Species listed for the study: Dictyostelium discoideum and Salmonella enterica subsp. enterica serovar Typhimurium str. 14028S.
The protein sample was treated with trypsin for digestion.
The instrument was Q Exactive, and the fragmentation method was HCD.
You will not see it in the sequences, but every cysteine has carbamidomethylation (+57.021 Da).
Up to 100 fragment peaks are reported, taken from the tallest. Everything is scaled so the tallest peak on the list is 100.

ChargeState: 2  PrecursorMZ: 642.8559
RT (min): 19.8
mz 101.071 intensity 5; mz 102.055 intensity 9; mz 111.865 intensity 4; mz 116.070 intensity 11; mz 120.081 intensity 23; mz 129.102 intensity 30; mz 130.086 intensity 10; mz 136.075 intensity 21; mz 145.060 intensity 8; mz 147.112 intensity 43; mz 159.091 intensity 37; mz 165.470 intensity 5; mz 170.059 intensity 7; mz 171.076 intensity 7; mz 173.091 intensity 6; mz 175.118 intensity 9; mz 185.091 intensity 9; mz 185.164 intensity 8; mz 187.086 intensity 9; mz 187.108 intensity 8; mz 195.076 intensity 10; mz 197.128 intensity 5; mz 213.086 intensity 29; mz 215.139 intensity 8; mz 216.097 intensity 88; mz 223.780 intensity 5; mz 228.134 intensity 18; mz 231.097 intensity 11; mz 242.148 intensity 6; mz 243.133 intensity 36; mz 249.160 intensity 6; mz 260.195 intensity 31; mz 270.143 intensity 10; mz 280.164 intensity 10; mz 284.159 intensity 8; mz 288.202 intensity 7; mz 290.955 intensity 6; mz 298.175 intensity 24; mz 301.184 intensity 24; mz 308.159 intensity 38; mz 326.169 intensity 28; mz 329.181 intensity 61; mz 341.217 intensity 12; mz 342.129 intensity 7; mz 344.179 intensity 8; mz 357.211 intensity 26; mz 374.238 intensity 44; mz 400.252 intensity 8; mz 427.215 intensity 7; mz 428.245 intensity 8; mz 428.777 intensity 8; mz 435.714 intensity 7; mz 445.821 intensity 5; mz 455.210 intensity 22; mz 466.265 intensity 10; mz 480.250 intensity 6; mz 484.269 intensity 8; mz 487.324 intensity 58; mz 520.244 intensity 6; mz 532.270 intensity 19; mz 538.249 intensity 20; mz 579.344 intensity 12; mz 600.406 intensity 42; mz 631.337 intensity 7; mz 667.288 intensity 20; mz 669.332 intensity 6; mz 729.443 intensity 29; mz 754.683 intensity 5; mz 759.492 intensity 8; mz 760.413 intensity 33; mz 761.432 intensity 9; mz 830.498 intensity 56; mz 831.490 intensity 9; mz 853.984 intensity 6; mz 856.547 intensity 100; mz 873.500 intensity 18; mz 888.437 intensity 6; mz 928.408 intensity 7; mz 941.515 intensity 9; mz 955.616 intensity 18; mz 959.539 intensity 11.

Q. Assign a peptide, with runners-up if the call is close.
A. [Gln->pyro-Glu]-QTIETEIINLK, 0.99

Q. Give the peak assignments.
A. {"imm Q": 101.071, "imm E": 102.055, "y1-H2O": 129.102, "y1-NH3": 130.086, "y1": 147.112, "a2": 185.091, "b2-H2O": 195.076, "b2": 213.086, "y2": 260.195, "a3": 298.175, "b3-H2O": 308.159, "b3": 326.169, "int(IIN)": 341.217, "int(TIE)": 344.179, "y3-NH3": 357.211, "y3": 374.238, "a4": 427.215, "b4": 455.210, "y4": 487.324, "b5-H2O": 538.249, "y5": 600.406, "b6-H2O": 667.288, "y6": 729.443, "y7": 830.498, "y8-H2O": 941.515, "y8": 959.539}

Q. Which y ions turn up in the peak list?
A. y1, y2, y3, y4, y5, y6, y7 and y8.

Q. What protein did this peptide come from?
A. Myosin-J heavy chain (myoJ, P54697, Dictyostelium discoideum), residues 2228 to 2238.

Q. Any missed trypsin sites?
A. There are none.

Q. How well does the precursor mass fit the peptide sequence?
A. The m/z calculates to 642.8559, so the error is 0.0 ppm.